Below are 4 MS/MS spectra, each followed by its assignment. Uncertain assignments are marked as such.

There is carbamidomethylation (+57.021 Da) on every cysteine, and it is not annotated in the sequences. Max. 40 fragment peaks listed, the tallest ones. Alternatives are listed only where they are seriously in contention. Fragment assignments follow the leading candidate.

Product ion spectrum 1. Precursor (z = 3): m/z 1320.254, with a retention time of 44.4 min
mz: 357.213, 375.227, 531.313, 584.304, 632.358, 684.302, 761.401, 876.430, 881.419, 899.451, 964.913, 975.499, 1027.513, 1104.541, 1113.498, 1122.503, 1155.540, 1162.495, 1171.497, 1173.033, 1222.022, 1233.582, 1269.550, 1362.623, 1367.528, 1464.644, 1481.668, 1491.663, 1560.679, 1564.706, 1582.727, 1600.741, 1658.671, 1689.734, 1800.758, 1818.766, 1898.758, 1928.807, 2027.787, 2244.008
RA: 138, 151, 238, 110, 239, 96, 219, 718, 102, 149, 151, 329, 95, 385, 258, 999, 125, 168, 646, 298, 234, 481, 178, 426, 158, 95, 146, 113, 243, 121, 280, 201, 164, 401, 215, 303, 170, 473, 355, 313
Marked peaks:
881.419,y7
684.302,b10^2
Candidates: {"NYLHQWMCHPDQNDVIQARKAY(+79.97)DLQSDNVYR with an M+1 precursor": "35%", "NY(+79.97)LHQWMCHPDQNDVIQARKAYDLQSDNVYR with an M+1 precursor": "5%", "anything else": "60%"}
Observed mass: 3957.740 Da (M+1 peak)

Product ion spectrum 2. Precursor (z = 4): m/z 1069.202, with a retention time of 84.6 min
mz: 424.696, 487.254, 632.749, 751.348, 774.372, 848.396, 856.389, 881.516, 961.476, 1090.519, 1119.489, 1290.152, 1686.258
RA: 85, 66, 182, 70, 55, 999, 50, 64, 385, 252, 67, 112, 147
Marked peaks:
751.348,y6
848.396,y7
424.696,y7^2
961.476,y8
1090.519,y9
487.254,y4-NH3
Candidates: {"DPS(+79.97)VDITQDLVDESEEERFDDM(+15.99)SS(+79.97)PGLELPSCELSR with an M+1 precursor": "15%", "DPSVDITQDLVDESEEERFDDM(+15.99)S(+79.97)S(+79.97)PGLELPSCELSR with an M+1 precursor": "15%", "DPSVDITQDLVDES(+79.97)EEERFDDM(+15.99)SS(+79.97)PGLELPSCELSR with an M+1 precursor": "10%", "DPSVDIT(+79.97)QDLVDESEEERFDDM(+15.99)SS(+79.97)PGLELPSCELSR with an M+1 precursor": "5%", "anything else": "55%"}
Observed mass: 4272.779 Da (M+1 peak)

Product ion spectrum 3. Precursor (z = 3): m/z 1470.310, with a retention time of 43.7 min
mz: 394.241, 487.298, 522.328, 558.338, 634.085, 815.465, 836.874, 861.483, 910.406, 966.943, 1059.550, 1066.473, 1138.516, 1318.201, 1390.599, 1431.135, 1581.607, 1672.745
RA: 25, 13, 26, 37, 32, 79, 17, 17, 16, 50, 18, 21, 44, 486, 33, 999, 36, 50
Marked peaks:
487.298,y4
558.338,y5
815.465,y7
1059.550,y9
1431.135,b26^2
1672.745,y15-H3PO4
836.874,y15-H3PO4^2
910.406,y16-H3PO4^2
966.943,y17-H3PO4^2
1138.516,y20-H3PO4^2
861.483,b8-NH3
1066.473,b20-NH3^2
Candidates: {"QVEPPAKKPATPAEDDEDDDIDLFGS(+79.97)DNEEEDKEAAQLR with an M+2 precursor": "55%", "anything else": "45%"}
Observed mass: 4407.908 Da (M+2 peak)

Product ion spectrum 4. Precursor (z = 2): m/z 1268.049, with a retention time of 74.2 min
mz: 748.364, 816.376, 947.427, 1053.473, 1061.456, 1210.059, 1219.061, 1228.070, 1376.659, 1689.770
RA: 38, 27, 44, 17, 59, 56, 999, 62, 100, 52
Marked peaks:
748.364,y6
1376.659,b11
1061.456,y9-H3PO4
816.376,y13-H3PO4^2
947.427,y15-H3PO4^2
1053.473,y17-H3PO4^2
1689.770,b14-H3PO4
1219.061,precursor-H3PO4^2
Candidates: {"FLAPDFDRWLDES(+79.97)DAEMELR": "90%"}
Share of listed intensity explained: 92%
Protein: Very-long-chain (3R)-3-hydroxyacyl-CoA dehydratase 3 (HACD3, Q9P035)
Residues: 102-121
Observed mass: 2534.083 Da

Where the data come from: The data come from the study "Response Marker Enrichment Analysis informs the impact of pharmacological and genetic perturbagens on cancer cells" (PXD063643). Organism of origin: Homo sapiens. The protease here was trypsin. Acquisition was done on Q Exactive.